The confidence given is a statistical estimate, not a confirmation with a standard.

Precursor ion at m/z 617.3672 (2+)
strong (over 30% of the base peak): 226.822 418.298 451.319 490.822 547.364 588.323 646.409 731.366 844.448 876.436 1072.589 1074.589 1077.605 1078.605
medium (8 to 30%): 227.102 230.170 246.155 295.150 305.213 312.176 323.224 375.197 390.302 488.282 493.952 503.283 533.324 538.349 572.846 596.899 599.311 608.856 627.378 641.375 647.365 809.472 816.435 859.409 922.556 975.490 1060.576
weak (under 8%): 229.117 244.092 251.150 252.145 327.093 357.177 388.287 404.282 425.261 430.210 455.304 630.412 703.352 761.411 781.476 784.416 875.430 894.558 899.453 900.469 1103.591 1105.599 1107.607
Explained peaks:
y2-NH3: 295.15
whole tag: 305.21
y2: 312.18
a1: 390.30
b1: 418.30
y3: 425.26
y4: 588.32
parent-NH3^2: 608.86
b3: 646.41
y5: 703.35
a4: 781.48
b4: 809.47
y6: 816.44
a5: 894.56
b5: 922.56
Leading candidate: [+304.2071]-LLDYLHR (very high, 98%)
Mods: a TMTpro tag on the N-terminus | Intensity explained: 28% | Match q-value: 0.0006 | Source protein: Small ribosomal subunit protein uS15 (rpsO, Q6MMS3) | Residues: 66-72 | Protein's organism: Bdellovibrio bacteriovorus | Observed mass: 1232.720 Da
Looks chimeric with: [+304.2071]-LDNNDMIDQLEAR/3 at m/z 617.65, with y2 246.16, y3 375.20, y4 488.28, b2 533.32, b3 647.37, y6 731.37, b4 761.41, y7 844.45, b5 876.44, y8 975.49

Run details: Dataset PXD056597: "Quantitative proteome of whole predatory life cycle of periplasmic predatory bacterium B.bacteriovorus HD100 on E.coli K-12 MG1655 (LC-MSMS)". Source species: Bdellovibrio bacteriovorus HD100. Sample details: strain: HD100 and K-12 MG1655; material: cell pellet; genotype: wild type; medium: Ca/HEPES buffer. Digested with trypsin. Analysis was carried out on Orbitrap Fusion Lumos.